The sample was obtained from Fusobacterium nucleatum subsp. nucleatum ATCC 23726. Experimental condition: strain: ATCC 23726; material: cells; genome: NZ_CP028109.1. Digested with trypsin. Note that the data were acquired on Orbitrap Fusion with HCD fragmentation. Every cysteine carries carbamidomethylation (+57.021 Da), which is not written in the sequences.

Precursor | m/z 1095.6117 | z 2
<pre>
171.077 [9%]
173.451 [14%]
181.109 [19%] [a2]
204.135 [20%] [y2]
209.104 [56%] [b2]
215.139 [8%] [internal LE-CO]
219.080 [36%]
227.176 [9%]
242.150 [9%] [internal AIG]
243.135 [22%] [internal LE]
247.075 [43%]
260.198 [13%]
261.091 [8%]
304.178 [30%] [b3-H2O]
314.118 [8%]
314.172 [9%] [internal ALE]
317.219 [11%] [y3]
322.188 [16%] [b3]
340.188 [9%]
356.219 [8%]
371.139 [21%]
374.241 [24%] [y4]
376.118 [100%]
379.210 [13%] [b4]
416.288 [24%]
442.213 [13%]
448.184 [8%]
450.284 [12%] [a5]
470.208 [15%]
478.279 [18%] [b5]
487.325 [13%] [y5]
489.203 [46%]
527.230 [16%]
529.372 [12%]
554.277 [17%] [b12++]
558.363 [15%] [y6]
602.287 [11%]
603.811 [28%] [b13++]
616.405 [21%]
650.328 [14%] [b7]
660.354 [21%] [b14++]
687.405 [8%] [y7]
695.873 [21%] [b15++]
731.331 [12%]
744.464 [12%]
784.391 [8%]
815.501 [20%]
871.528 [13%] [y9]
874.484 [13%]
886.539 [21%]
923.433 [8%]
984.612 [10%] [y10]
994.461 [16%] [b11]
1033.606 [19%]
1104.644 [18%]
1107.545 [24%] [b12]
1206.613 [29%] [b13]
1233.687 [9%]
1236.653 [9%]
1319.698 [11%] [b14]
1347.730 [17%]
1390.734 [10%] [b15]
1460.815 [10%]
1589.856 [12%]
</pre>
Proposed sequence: HAIGVGN(+0.98)GTDALVIALEALGIGK 0.98
Calculated monoisotopic mass: 2189.2056 Da
Mass error: +1.5 ppm
Share of listed intensity explained: 45%
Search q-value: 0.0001
From protein: DegT/DnrJ/EryC1/StrS aminotransferase family protein (degT, D5RFH1)
Position in protein: 60-82
Organism: Fusobacterium nucleatum
Order taken from the database: H1-A2, G6-N7, G8-A11, G22-K23